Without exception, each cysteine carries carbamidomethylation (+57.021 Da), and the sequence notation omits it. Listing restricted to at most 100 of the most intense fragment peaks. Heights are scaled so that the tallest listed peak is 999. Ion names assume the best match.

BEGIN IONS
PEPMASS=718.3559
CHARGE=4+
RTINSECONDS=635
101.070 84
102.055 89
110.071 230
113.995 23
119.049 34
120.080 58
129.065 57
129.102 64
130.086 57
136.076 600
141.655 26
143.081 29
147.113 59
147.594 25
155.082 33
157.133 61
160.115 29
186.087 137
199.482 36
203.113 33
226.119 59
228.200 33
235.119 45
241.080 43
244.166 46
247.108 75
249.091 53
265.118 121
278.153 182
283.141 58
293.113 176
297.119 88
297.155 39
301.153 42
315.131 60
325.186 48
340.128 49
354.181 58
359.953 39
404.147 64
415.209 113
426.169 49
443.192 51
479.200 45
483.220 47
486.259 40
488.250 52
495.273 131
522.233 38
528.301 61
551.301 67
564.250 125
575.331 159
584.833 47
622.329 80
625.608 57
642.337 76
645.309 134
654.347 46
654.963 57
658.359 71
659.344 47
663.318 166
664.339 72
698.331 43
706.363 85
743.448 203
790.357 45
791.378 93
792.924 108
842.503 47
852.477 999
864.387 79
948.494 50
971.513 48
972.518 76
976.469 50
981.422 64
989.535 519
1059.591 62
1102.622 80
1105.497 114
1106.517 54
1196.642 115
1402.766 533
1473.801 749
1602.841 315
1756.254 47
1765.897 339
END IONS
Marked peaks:
- Q immonium, 101.07
- E immonium, 102.06
- H immonium, 110.07
- internal AG, 129.07
- y1-H2O, 129.10
- y1-NH3, 130.09
- Y immonium, 136.08
- y1, 147.11
- a2, 157.13
- internal QG, 186.09
- internal HP, 235.12
- internal TM(ox), 249.09
- internal EY-CO, 265.12
- y2, 278.15
- internal EY, 293.11
- internal GQE-H2O, 297.12
- internal GGSV, 301.15
- internal GQE, 315.13
- internal PLN, 325.19
- y3, 415.21
- internal TM(ox)MV, 479.20
- y8 2+, 495.27
- y4, 528.30
- b5, 564.25
- internal PLNLH, 575.33
- y5, 642.34
- b6-H2O, 645.31
- b6, 663.32
- b7, 791.38
- y15-H2O 2+, 792.92
- y7, 852.48
- y8-NH3, 972.52
- b9, 976.47
- y8, 989.54
- y9, 1102.62
- b10, 1105.50
- b21-NH3 2+, 1106.52
- y13, 1402.77
- y14, 1473.80
- y15, 1602.84
- y16, 1765.90
Peptide matches:
  LATM(ox)MVQGQEYEAGGSVIHPLNLHMK (60%)
  LATMM(ox)VQGQEYEAGGSVIHPLNLHMK (40%)
The peaks do not settle the modification site.
Neutral mass: 2869.394 Da

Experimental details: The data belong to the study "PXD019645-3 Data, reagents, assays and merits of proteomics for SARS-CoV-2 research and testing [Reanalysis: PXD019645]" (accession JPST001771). Conditions of this sample: material: cells. Proteolytic enzyme: trypsin. These spectra were measured on Orbitrap Fusion Lumos.